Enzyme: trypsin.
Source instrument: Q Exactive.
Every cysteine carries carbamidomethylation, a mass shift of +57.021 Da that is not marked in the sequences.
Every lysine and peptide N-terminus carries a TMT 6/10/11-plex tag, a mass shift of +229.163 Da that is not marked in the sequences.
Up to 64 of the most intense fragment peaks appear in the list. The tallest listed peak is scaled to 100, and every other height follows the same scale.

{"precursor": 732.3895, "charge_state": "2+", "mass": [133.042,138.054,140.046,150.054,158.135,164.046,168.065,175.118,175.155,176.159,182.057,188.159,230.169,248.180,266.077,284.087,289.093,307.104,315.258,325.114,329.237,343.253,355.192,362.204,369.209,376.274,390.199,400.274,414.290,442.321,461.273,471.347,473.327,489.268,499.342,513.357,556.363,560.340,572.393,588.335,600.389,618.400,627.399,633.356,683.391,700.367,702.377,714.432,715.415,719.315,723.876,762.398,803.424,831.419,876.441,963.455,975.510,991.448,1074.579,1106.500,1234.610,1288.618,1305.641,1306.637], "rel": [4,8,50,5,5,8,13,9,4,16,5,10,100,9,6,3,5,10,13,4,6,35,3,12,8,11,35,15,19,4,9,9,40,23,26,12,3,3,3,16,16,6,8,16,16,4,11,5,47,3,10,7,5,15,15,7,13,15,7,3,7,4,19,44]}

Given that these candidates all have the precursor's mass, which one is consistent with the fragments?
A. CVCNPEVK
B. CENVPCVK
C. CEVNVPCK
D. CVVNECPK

Answer: D
The matched b and y ions number 5 for A, 3 for B, 5 for C and 13 for D.

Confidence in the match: confident, 99%
Ion assignments: [(376.274, "y1+"), (473.327, "y2+"), (633.356, "y3+"), (762.398, "y4+"), (876.441, "y5+"), (975.510, "y6+"), (1074.579, "y7+"), (390.199, "b1+"), (489.268, "b2+"), (588.335, "b3+"), (702.377, "b4+"), (831.419, "b5+"), (991.448, "b6+"), (362.204, "a1+"), (461.273, "a2+"), (560.340, "a3+"), (803.424, "a5+"), (963.455, "a6+"), (723.876, "precursor-NH3++"), (133.042, "imm C(cam)"), (230.169, "cleaved tag")]